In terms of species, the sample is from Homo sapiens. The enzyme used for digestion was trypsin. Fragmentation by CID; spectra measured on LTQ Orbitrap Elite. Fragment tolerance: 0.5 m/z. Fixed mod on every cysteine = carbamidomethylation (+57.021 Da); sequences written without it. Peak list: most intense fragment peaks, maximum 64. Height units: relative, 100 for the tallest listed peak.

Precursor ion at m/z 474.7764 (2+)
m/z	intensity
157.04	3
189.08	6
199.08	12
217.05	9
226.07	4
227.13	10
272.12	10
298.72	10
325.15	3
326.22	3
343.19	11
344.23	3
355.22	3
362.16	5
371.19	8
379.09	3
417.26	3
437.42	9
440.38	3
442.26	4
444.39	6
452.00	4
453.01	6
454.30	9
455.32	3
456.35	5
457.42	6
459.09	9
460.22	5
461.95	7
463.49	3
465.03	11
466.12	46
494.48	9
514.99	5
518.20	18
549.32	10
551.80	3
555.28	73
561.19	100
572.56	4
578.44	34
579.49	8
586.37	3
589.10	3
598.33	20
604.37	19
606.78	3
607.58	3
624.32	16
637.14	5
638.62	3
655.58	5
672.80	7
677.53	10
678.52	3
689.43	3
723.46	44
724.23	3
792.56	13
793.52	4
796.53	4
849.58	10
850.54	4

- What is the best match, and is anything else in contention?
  {"VGDVTPQVK[Label:13C(6)]": "99%"}

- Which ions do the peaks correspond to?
  466.12 -> prec-18^2+, 578.44 -> y5, 792.56 -> y7, 272.12 -> b3, 677.53 -> y6, 849.58 -> y8, 454.30 -> b5-18, 579.49 -> y5 M+1, 371.19 -> b4, 796.53 -> b8, 793.52 -> y7 M+1, 850.54 -> y8 M+1, 678.52 -> y6 M+1, 455.32 -> b5-18 M+1

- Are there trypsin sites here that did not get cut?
  None present.